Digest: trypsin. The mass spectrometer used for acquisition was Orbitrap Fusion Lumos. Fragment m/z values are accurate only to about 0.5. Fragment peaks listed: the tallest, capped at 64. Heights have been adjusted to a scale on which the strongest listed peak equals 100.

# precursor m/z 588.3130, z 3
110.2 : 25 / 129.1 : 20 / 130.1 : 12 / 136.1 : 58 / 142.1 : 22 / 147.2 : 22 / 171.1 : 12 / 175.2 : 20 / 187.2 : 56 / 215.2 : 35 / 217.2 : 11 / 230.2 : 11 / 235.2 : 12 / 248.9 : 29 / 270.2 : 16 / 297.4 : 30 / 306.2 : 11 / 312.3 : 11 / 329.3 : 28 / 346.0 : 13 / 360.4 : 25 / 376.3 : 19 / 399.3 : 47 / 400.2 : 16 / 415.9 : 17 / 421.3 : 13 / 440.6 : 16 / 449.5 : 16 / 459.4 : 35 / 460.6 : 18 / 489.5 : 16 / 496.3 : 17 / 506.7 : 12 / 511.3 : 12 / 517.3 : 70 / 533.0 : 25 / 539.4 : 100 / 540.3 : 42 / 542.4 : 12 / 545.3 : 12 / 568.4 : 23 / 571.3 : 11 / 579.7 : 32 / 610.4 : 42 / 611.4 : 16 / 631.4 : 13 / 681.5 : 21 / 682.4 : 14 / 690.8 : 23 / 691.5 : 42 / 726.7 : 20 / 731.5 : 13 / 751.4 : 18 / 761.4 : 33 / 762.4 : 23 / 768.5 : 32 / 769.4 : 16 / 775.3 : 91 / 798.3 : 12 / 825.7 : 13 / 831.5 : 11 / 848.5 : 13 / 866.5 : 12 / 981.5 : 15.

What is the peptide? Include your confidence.
RELPPPASM[Oxidation]SAAPLPGR
Reliability: near certain, 99%

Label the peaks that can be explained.
| m/z | ion |
|---|---|
| 129.1 | a1 |
| 175.2 | y1 |
| 215.2 | y2-NH3 |
| 248.9 | b4²⁺ |
| 270.2 | y5²⁺ |
| 297.4 | b5²⁺ |
| 329.3 | y3 |
| 346.0 | b6²⁺ |
| 399.3 | b3 |
| 400.2 | b3 13C |
| 415.9 | b8-H2O²⁺ |
| 489.5 | b9-H2O²⁺ |
| 496.3 | b4 |
| 533.0 | b10-H2O²⁺ |
| 539.4 | y5 |
| 540.3 | y5 13C |
| 568.4 | b11-H2O²⁺ |
| 610.4 | y6 |
| 611.4 | y6 13C |
| 681.5 | y7 |
| 751.4 | y8-NH3 |
| 761.4 | b7 |
| 768.5 | y8 |
| 769.4 | y8 13C |
| 848.5 | b8 |

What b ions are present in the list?
b3, b4, b5, b6, b7 and b8.

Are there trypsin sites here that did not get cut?
Missed after R1; count 1.

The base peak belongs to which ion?
m/z 539.4 represents y5, namely the last 5 residues (PLPGR), charge 1+.

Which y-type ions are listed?
y1, y3, y5, y6, y7 and y8.